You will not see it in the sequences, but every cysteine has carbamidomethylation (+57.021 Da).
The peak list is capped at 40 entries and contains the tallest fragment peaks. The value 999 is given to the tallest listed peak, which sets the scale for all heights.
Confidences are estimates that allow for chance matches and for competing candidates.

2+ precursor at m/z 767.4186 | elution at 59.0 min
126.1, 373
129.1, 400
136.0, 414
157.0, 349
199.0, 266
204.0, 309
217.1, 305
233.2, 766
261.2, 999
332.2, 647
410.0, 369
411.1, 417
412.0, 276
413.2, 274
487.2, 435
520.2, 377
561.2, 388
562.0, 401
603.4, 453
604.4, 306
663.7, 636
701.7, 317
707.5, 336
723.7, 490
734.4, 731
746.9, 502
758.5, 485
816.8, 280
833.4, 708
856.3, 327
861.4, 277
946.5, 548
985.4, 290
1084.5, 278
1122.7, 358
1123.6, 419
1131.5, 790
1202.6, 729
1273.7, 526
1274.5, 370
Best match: IFAAGQLVDVTGQSK (very strong, 99%)
Modified residues: none; Chemical formula: C68H112N18O22; Calculated monoisotopic mass: 1532.8199 Da; Intensity explained: 45%
Annotation:
m/z 261.2: b2
m/z 1131.5: y11
m/z 233.2: a2
m/z 734.4: y7
m/z 1202.6: y12
m/z 833.4: y8
m/z 332.2: b3
m/z 946.5: y9
m/z 1273.7: y13
m/z 758.5: prec-H2O²⁺
m/z 129.1: y1-H2O
m/z 520.2: y5
m/z 1274.5: y13+i

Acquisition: The proteins underwent trypsin digestion. Fragmentation by HCD; spectra measured on Orbitrap Fusion. Fragment tolerance: 0.5 m/z.